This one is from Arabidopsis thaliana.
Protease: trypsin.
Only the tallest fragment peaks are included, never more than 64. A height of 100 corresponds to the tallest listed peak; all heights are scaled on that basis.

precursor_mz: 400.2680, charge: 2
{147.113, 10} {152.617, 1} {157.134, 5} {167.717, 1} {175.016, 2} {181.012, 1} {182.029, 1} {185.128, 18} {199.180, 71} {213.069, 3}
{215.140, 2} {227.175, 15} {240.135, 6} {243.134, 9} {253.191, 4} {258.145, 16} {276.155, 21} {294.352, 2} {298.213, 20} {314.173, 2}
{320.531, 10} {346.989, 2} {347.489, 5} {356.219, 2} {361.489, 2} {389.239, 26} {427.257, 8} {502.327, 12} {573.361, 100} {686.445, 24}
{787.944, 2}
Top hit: LIALLEK
How sure: almost certain
PTMs: none; Molecular formula: C38H70N8O10; Theoretical neutral mass: 798.5215 Da; Matched intensity: 89%; Backbone bonds with an ion: 6 of 6; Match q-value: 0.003; Residues whose order the peaks leave open: none
Ions assigned: 147.113 y1+, 157.134 int IA-CO, 185.128 int IA, 199.180 a2+, 215.140 int LE-CO, 227.175 b2+, 243.134 int LE, 258.145 y2-H2O+, 276.155 y2+, 298.213 b3+, 356.219 int LLE, 389.239 y3+, 427.257 int ALLE, 502.327 y4+, 573.361 y5+, 686.445 y6+